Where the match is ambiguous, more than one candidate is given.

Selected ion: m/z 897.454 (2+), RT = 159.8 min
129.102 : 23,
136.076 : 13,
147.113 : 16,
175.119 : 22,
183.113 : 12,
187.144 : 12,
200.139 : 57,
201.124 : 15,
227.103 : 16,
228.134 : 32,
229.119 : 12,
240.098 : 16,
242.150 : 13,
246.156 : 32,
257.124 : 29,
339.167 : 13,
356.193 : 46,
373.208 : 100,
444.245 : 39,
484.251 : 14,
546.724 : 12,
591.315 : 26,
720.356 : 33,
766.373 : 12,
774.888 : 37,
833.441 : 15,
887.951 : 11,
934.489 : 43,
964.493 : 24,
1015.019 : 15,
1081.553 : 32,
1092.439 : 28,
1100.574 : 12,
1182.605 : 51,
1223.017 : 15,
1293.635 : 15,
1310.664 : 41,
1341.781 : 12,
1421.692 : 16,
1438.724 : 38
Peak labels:
129.10 y1-H2O
147.11 y1
200.14 a2
227.10 internal PE
228.13 b2
242.15 internal LQ
257.12 internal QQ
339.17 b3-NH3
356.19 b3
373.21 y3
444.25 y4
484.25 b4
591.32 y5
720.36 y6
774.89 y13-H2O^2
833.44 y7
934.49 y8
1081.55 y9
1182.61 y10
1293.64 y11-NH3
1310.66 y11
1438.72 y12
Interpretation: NLQQQTFTIEFAPEK
Match confidence: 99%
Modifications: none
Elemental formula: C81H124N20O26
Theoretical neutral mass: 1792.8996 Da
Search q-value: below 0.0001
Protein match: UV excision repair protein RAD23 (Rad23, Q9XZE0)
Position in protein: 7-21
Precursor neutral mass: 1792.893 Da
Order taken from the database: N1-L2, P13-E14

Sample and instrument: Sample species: Drosophila melanogaster. Sample details: strain: S2R+; material: cells; genotype: control knockdown (lacZ dsRNA). Cleavage enzyme: trypsin. Which instrument and fragmentation? Q Exactive Plus and HCD.